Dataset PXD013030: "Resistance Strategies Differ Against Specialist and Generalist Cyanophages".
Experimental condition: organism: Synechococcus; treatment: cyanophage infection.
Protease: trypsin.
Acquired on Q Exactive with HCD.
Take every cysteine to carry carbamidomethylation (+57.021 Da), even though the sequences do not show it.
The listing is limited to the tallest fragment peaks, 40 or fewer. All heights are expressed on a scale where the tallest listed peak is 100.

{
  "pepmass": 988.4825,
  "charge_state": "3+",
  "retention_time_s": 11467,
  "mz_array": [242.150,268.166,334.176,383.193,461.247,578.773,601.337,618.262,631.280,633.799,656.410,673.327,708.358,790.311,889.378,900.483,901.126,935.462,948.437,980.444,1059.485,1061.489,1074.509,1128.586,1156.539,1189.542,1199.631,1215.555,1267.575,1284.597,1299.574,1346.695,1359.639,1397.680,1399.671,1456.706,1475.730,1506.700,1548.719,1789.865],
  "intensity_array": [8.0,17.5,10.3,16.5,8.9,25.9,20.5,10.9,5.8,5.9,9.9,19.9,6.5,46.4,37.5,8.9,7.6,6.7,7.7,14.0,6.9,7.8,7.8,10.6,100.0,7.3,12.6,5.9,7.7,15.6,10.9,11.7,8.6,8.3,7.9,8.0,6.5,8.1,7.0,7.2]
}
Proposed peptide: no confident match